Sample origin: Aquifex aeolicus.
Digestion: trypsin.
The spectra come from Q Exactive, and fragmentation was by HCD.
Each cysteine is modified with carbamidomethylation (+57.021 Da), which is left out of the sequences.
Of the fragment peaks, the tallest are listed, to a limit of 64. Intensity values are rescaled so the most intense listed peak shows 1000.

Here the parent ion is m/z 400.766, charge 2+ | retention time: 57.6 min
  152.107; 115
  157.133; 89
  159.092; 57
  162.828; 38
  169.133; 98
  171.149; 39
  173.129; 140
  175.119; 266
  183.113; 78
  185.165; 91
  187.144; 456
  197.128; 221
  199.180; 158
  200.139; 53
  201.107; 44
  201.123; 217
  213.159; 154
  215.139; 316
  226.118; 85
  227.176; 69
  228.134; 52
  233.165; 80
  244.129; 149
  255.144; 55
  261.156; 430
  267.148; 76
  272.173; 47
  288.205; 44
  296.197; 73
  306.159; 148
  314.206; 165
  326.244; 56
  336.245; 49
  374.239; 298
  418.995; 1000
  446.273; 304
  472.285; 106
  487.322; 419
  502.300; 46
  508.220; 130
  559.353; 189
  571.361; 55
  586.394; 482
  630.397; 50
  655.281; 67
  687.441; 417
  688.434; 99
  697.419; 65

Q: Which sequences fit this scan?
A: LTVLINK
Assignment confidence: 99%

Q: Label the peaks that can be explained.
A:
- 586.394: y5
- 187.144: a2
- 261.156: y2
- 487.322: y4
- 687.441: y6
- 215.139: b2
- 374.239: y3
- 197.128: b2-H2O
- 201.123: int TV
- 314.206: b3
- 199.180: int LI-CO
- 213.159: int VL
- 244.129: y2-NH3
- 173.129: int TV-CO
- 185.165: int VL-CO
- 183.113: int TV-H2O
- 296.197: b3-H2O
- 227.176: int LI
- 326.244: int VLI
- 200.139: int IN-CO
- 228.134: int IN

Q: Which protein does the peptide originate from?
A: Elongation factor 4 (lepA, O67618), residues 488 to 494.

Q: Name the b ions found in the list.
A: b2 and b3.